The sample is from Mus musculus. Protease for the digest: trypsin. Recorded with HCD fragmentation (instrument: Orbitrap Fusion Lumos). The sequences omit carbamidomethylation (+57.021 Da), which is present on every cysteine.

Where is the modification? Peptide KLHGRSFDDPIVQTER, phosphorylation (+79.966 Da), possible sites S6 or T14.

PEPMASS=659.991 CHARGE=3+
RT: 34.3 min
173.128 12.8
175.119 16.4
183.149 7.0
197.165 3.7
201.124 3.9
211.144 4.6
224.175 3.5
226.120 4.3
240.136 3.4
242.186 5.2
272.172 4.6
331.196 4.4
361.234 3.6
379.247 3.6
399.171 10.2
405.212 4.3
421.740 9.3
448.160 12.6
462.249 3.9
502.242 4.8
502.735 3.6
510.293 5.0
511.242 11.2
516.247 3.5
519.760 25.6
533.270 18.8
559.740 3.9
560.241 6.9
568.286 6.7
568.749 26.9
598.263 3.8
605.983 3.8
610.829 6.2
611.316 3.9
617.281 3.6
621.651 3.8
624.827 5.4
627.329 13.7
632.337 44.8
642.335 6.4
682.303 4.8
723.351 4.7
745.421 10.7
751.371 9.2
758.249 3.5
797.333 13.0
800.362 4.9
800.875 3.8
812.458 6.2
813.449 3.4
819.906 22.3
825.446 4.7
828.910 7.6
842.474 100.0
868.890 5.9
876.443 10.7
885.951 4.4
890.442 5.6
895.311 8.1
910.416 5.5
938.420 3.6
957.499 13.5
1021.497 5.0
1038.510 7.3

The assignment to S6 agrees with b9++ at 568.749, y5+ at 632.337 and y7+ at 842.474, while the assignment to T14 does not. Modified at S6: KLHGRS(+79.97)FDDPIVQTER.

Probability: 99%
Peaks accounted for: 175.119 y1+ +R | 405.212 y3+ +TE | 533.270 y4+ +Q | 632.337 y5+ +V | 745.421 y6+ +I | 842.474 y7+ +P | 421.740 y7++ | 957.499 y8+ +D | 800.362 y13++ | 868.890 y14++ +H | 242.186 b2+ +KL | 379.247 b3+ +H | 568.749 b9++ | 617.281 b10++ +P | 723.351 b12++ +IV | 516.247 y4-NH3+ | 825.446 y7-NH3+ | 751.371 y13-H3PO4++ | 819.906 y14-H3PO4++ | 876.443 y15-H3PO4++ | 224.175 b2-H2O+ | 361.234 b3-H2O+ | 331.196 b6-H3PO4++ | 462.249 b8-H3PO4++ | 1038.510 b9-H3PO4+ | 519.760 b9-H3PO4++ | 559.740 b9-H2O++ | 560.241 b9-NH3++ | 568.286 b10-H3PO4++ | 624.827 b11-H3PO4++ | 828.910 b14-H2O++ | 627.329 precursor-H3PO4+++ | 183.149 internal PI-CO | 211.144 internal PI